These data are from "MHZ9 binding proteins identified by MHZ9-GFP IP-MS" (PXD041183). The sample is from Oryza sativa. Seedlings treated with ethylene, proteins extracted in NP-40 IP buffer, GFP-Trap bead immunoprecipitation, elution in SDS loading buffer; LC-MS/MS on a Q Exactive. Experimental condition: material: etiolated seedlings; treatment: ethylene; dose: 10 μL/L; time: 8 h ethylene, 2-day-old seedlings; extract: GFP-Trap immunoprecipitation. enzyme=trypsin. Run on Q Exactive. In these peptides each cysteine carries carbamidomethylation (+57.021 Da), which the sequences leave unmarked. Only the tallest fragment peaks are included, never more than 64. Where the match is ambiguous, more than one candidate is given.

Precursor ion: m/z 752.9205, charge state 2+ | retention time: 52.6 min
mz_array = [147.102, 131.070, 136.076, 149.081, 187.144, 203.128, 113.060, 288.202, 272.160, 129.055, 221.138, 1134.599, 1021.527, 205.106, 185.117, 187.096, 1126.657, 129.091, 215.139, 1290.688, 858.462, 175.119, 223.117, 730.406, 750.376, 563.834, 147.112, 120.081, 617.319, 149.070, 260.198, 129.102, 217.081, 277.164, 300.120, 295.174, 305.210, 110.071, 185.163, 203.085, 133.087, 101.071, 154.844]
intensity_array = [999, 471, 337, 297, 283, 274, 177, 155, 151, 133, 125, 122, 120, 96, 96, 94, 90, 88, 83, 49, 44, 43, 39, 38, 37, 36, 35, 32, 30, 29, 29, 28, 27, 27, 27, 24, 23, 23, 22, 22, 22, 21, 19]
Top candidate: TIGVLYQLVDDIR, 99%
Mods: none; Elemental formula: C68H113N17O21; Error: -2.2 ppm; Bonds covered: 9 of 12; Measured neutral mass: 1503.826 Da
Peak labels: [(101.07, "immonium Q"), (136.08, "immonium Y"), (175.12, "y1+"), (187.14, "a2+"), (215.14, "b2+"), (272.16, "b3+"), (288.20, "y2+"), (617.32, "y5+"), (730.41, "y6+"), (858.46, "y7+"), (1021.53, "y8+"), (1134.60, "y9+"), (1290.69, "y11+")]